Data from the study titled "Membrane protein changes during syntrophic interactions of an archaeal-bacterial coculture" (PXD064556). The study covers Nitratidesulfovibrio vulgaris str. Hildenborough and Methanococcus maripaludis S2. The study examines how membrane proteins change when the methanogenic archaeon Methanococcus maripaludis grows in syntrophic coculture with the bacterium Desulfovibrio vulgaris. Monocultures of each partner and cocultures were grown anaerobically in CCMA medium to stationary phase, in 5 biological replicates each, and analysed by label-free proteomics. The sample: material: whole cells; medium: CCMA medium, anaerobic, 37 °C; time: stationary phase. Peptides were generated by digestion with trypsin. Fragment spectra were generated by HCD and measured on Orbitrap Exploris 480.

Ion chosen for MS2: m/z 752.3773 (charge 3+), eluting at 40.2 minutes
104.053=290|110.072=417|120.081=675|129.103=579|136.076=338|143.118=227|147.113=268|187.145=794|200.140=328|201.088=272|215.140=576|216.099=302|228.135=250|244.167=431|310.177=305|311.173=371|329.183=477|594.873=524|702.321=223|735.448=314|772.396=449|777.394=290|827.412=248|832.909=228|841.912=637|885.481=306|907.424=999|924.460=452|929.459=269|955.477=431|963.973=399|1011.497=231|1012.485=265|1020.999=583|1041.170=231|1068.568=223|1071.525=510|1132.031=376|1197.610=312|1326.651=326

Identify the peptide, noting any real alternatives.
1) ITNLMENLEELSKEDSVYK | 99%

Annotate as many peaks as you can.
m/z 147.113: y1
m/z 310.177: y2
m/z 955.477: y8
m/z 1068.568: y9
m/z 1197.610: y10
m/z 1326.651: y11
m/z 777.394: y13^2+
m/z 841.912: y14^2+
m/z 907.424: y15^2+
m/z 963.973: y16^2+
m/z 1020.999: y17^2+
m/z 1071.525: y18^2+
m/z 215.140: b2
m/z 329.183: b3
m/z 129.103: y1-H2O
m/z 832.909: y14-H2O^2+
m/z 1012.485: y17-NH3^2+
m/z 311.173: b3-H2O
m/z 187.145: a2
m/z 200.140: internal NL-CO
m/z 216.099: internal TN
m/z 228.135: internal NL
m/z 104.053: imm M
m/z 136.076: imm Y

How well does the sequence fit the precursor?
That is an error of +2.7 ppm, since the calculated m/z is 752.3752.

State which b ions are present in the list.
b2 and b3.

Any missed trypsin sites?
The peptide has 1, after K13.

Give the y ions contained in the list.
y1, y2, y8, y9, y10, y11, y13, y14, y15, y16, y17 and y18.